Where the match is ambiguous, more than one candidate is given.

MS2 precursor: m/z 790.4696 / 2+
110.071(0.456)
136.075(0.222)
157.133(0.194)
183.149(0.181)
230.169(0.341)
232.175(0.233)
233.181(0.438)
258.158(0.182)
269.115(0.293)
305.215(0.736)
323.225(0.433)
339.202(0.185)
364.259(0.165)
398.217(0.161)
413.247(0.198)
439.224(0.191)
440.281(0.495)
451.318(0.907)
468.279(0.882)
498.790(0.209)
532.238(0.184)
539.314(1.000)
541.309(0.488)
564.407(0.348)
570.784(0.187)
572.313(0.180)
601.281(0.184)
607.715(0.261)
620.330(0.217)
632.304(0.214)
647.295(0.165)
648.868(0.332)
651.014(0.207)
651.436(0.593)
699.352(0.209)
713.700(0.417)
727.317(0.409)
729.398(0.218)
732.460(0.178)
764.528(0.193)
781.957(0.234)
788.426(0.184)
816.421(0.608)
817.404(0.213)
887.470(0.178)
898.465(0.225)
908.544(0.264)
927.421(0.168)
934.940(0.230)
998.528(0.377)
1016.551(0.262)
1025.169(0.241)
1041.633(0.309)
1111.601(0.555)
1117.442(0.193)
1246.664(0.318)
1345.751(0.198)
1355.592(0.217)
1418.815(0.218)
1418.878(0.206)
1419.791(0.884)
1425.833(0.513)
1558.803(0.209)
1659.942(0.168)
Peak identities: 451.32 is y1+, 564.41 is y2+, 651.44 is y3+, 764.53 is y4+, 1041.63 is y6+, 468.28 is b1+, 539.31 is b2+, 816.42 is b4+, 1016.55 is b6+, 998.53 is b6-H2O+, 1111.60 is b7-H2O+, 440.28 is a1+, 788.43 is a4+, 781.96 is prec-NH3++, 136.08 is imm(Y), 305.22 is intact tag
Top candidate: (+304.21)-YAYNISLK(+304.21) [very strong]
Mods: a TMTpro tag on the N-terminus and a TMTpro tag on K8 | Matched intensity: 39% | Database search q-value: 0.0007 | Source protein: Translation initiation factor eIF2B subunit epsilon (EIF2B5, Q13144) | Residues: 583-590 | Species: Homo sapiens | Neutral mass: 1578.925 Da | Order taken from the database: Y3-N4

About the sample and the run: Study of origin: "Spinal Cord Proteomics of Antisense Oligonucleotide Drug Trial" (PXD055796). The biological material was derived from Homo sapiens. Experimental condition: run type: fraction series; material: spinal cord tissue; extract: high-pH reversed-phase peptide fraction; fraction: 23. The enzyme used for digestion was trypsin. The instrument was Orbitrap Astral, and the fragmentation method was HCD.